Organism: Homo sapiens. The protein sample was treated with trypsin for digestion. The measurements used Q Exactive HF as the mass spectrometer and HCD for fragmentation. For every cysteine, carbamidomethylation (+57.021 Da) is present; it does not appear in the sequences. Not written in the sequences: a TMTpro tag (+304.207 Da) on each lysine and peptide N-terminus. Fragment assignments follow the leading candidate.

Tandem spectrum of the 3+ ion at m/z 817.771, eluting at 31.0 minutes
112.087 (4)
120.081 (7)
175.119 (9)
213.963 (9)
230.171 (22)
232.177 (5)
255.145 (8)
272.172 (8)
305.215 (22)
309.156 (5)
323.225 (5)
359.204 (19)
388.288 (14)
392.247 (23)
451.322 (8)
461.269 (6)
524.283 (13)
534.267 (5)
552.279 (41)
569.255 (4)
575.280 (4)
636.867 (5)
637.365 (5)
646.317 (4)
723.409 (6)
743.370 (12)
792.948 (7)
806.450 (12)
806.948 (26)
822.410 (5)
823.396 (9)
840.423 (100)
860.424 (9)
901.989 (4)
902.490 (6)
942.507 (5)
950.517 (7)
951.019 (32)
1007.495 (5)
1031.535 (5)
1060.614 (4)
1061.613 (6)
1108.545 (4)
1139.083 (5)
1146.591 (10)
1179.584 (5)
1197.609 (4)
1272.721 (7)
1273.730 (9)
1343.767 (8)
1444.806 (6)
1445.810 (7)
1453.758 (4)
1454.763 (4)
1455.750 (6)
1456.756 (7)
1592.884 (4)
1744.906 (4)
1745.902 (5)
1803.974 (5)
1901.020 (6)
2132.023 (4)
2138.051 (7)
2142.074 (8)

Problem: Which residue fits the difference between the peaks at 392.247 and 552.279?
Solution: With a residue mass of 160.031, cysteine (C) with carbamidomethylation matches the gap of 160.032.

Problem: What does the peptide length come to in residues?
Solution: 17 residues long.

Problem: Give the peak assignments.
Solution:
| m/z | ion |
|---|---|
| 840.42 | y8 |
| 552.28 | b2 |
| 392.25 | b1 |
| 305.22 | intact tag |
| 359.20 | y3 |
| 524.28 | a2 |
| 743.37 | y7 |
| 806.45 | b9^2 |
| 175.12 | y1 |
| 1273.73 | y9 iso1 |
| 860.42 | b5 |
| 823.40 | y8-NH3 |
| 272.17 | y2 |
| 1343.77 | y10 |
| 255.15 | y2-NH3 |
| 120.08 | immonium F |
| 1445.81 | y11 iso1 |
| 1272.72 | y9 |
| 950.52 | y15^2 |
| 902.49 | y14^2 iso1 |
| 1444.81 | y11 |
| 534.27 | b2-H2O |
| 1179.58 | b8 |
| 309.16 | int PPN |
| 822.41 | y8-H2O |
| 637.37 | y9^2 iso1 |
| 636.87 | y9^2 |
| 1007.50 | b6 |
| 575.28 | y5 |
| 901.99 | y14^2 |
| 569.26 | int PPASES |
| 1108.55 | b7 |
| 646.32 | y6 |
| 112.09 | immonium R-NH3 |

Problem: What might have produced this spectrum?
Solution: SCPPNFTAKPPASESPR
Probability: 0.99
Next best: -